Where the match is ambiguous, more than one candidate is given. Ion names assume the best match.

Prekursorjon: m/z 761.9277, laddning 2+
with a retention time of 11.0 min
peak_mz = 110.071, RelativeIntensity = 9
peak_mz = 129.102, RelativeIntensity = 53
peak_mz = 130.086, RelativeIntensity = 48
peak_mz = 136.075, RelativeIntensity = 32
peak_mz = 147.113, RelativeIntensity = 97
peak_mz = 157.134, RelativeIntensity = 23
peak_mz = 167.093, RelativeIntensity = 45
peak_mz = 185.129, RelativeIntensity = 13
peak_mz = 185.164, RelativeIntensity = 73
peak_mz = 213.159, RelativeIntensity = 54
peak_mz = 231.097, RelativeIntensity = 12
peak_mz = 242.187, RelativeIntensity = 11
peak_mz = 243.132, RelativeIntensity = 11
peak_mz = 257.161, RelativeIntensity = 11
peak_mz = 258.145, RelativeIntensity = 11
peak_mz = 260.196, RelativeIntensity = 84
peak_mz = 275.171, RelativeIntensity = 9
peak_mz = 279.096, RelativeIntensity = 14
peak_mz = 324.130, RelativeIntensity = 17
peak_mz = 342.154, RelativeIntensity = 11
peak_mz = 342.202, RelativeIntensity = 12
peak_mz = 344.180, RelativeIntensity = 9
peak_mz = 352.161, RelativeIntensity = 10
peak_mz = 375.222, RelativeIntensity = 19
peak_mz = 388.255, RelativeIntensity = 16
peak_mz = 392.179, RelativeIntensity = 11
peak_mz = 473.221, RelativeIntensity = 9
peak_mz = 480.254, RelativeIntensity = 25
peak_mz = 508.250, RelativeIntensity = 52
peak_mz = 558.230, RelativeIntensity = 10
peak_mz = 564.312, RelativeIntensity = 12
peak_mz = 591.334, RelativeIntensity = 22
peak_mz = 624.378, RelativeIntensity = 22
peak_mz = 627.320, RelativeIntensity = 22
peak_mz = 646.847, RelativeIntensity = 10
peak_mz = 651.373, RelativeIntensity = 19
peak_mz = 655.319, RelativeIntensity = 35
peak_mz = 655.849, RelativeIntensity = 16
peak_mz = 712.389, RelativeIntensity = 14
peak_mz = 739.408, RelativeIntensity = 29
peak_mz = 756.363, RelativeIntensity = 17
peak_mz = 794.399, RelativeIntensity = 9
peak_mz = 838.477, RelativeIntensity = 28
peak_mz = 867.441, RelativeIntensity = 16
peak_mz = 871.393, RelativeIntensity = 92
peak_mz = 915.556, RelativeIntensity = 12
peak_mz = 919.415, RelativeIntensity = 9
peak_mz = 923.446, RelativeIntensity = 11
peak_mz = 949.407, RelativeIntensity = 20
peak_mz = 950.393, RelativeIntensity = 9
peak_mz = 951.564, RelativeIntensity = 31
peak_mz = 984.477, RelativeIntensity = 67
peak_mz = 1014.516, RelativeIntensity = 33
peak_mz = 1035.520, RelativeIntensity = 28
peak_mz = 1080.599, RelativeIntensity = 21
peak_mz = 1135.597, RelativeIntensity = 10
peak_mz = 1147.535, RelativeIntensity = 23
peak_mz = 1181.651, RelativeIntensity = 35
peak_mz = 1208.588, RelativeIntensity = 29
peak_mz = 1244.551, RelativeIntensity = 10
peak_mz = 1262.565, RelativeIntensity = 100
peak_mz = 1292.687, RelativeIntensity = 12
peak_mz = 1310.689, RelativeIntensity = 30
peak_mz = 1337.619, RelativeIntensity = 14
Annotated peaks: H immonium (110.07) | y1-H2O (129.10) | y1-NH3 (130.09) | y1 (147.11) | a2 (185.16) | b2 (213.16) | y2-H2O (257.16) | y2-NH3 (258.15) | y2 (275.17) | b3 (342.20) | internal-LET (344.18) | internal-VDH (352.16) | y3 (388.26) | internal-LETE (473.22) | y10²⁺ (591.33) | y5 (624.38) | y11-H2O²⁺ (646.85) | y11²⁺ (655.85) | y12²⁺ (712.39) | y6 (739.41) | y7 (838.48) | y8 (951.56) | y9 (1080.60) | b10 (1135.60) | y10 (1181.65) | y11-H2O (1292.69) | y11 (1310.69)
Leading candidate: VLETELVDHVLQK, high
Elemental formula: C68H115N17O22 | Intensity explained: 42% | Observed mass: 1521.841 Da | Order taken from the database: H9-V10

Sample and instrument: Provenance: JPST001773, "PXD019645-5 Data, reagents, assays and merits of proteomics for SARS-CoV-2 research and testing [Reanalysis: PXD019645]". Digestion protease: trypsin. The instrument used was Orbitrap Fusion Lumos.